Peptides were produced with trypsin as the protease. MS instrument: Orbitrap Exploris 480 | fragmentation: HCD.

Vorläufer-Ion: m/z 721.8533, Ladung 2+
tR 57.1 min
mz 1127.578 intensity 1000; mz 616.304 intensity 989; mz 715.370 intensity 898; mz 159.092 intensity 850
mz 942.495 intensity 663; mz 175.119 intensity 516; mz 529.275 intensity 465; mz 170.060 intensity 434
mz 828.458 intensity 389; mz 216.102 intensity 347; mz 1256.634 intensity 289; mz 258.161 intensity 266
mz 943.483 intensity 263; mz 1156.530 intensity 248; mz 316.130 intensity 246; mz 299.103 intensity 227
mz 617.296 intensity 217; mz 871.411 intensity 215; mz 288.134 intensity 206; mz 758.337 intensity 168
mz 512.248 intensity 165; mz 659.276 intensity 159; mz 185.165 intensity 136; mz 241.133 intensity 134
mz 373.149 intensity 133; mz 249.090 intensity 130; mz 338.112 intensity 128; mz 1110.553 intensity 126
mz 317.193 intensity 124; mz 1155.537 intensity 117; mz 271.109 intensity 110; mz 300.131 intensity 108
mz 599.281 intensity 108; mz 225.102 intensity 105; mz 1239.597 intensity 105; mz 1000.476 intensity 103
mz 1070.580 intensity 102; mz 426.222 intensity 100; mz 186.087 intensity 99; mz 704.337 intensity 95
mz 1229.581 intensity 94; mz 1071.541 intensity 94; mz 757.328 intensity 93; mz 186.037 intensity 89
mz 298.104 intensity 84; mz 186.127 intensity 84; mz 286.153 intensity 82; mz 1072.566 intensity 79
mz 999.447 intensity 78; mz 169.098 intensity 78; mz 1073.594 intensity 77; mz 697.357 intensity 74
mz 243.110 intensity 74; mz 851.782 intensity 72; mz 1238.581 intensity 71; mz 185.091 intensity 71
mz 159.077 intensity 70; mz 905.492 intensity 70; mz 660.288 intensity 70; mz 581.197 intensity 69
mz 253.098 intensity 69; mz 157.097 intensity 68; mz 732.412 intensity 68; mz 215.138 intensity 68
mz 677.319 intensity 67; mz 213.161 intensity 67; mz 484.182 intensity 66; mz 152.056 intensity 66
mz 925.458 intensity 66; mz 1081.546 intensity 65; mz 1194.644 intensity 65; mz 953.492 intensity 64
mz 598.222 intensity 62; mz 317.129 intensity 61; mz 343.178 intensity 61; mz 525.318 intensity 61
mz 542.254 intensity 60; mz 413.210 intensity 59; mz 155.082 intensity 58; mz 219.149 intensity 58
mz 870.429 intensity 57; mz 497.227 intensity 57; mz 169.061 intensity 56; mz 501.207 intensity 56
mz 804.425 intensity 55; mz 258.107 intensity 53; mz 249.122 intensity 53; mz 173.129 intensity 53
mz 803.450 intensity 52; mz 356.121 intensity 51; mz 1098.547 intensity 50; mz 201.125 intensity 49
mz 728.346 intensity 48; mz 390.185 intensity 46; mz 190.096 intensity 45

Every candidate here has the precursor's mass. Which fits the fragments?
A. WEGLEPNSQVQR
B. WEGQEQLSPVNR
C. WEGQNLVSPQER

WEGQNLVSPQER, listed as C. The b and y ions that match come to 6 for A, 9 for B and 13 for C.

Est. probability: 99%
Fragment annotation: 157.097: int SP-CO, 159.092: W immonium, 175.119: y1, 185.091: int SP, 185.165: int LV-CO, 186.087: int GQ, 213.161: int LV, 243.110: int QN, 258.107: int QE, 286.153: y2-H2O, 288.134: a2, 300.131: int GQN, 316.130: b2, 373.149: b3, 484.182: b4-NH3, 501.207: b4, 512.248: y4-NH3, 529.275: y4, 598.222: b5-NH3, 599.281: y5-NH3, 616.304: y5, 697.357: y6-H2O, 715.370: y6, 728.346: b6, 828.458: y7, 925.458: y8-NH3, 942.495: y8, 1070.580: y9, 1110.553: y10-NH3, 1127.578: y10, 1239.597: y11-NH3, 1256.634: y11